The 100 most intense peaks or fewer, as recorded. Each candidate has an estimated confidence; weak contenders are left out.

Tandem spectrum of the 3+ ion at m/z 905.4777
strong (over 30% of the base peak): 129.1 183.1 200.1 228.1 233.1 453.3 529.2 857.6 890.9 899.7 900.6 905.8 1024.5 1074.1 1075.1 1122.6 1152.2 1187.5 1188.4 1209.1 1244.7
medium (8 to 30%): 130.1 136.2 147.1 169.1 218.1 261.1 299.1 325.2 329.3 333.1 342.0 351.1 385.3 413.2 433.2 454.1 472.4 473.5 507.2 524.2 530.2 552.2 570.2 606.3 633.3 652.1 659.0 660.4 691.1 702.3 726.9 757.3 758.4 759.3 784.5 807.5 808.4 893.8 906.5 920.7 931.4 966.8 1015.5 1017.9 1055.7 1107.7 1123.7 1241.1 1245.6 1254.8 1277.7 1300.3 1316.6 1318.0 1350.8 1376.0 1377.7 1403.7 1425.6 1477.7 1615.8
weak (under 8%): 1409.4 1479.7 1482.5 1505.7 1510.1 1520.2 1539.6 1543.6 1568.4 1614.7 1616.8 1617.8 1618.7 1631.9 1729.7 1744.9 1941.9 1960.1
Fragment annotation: {"147.1": "y1", "218.1": "y2", "333.1": "y3", "529.2": "y5", "329.3": "y6²⁺", "758.4": "y7", "1277.7": "y11", "1477.7": "y13", "1614.7": "y14", "857.6": "y15²⁺", "931.4": "y16²⁺", "966.8": "y17²⁺", "1024.5": "y18²⁺", "1209.1": "y22²⁺", "228.1": "b2", "299.1": "b3", "413.2": "b4", "129.1": "y1-H2O", "552.2": "b6-NH3", "920.7": "b17-H2O²⁺", "200.1": "a2 or y2-H2O", "1015.5": "y18-NH3²⁺ or y18-H2O²⁺", "899.7": "prec-H2O³⁺", "136.2": "imm(Y)", "530.2": "y5 isotope"}
Ranking:
1) QVANGVVDAFVHTVEQYVTKPVDAK (confidence 90%)
2) VQANGVVDAFVHTVEQYVTKPVDAK (confidence 10%)
Precursor mass error: +1.4 ppm
Cleavages seen: 16 of 24
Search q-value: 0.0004
Neutral mass: 2713.411 Da

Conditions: The protein sample was treated with trypsin for digestion. Acquisition: HCD on Orbitrap Fusion. Fragment tolerance: 0.5 m/z.